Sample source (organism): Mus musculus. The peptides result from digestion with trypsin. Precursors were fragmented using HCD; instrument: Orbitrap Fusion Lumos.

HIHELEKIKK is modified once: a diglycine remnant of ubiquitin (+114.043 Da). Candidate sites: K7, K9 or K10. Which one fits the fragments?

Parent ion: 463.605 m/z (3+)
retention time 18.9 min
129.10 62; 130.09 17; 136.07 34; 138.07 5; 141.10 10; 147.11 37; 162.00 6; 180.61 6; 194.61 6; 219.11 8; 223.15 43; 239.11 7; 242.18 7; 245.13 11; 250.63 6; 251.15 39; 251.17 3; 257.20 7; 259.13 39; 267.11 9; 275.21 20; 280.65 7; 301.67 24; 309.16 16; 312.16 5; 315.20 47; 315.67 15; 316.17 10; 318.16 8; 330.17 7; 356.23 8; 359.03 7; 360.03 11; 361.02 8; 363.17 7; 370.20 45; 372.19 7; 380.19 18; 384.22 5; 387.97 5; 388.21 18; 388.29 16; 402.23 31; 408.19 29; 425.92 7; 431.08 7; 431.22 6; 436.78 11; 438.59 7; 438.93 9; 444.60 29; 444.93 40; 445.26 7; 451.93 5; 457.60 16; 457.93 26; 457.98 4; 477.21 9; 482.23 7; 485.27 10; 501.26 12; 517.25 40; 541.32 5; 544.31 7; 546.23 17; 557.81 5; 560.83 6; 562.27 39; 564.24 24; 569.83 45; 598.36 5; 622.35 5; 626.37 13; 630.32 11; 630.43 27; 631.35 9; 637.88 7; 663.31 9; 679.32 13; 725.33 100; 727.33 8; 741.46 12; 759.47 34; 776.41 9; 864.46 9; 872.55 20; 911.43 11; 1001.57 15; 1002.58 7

A fit to y2+ at 275.21, y3+ at 388.29 and b7++ at 501.26 is obtained with K7 and not with K9. The assignment to K7 agrees with y1+ at 147.11, y2+ at 275.21 and y3+ at 388.29, while the assignment to K10 does not. The modification is assigned to K7: HIHELEK[+114.0429]IKK.

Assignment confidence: 0.99
Peak identities: y1-H2O+ 129.10 | y1-NH3+ 130.09 | y1+ 147.11 | b3++ 194.61 | a2+ 223.15 | b2+ 251.15 | y2-H2O+ 257.20 | b4++ 259.13 | y2+ 275.21 | b5++ 315.67 | b3-H2O+ 370.20 | b6++ 380.19 | b3+ 388.21 | y3+ 388.29 | y6++ 436.78 | parent-H2O+++ 457.60 | parent-NH3+++ 457.93 | internal LEK[+114.0429] 485.27 | b7++ 501.26 | b4+ 517.25 | b8++ 557.81 | y8-H2O++ 560.83 | y8++ 569.83 | y9++ 626.37 | y4+ 630.43 | y5-H2O+ 741.46 | y5+ 759.47 | y6+ 872.55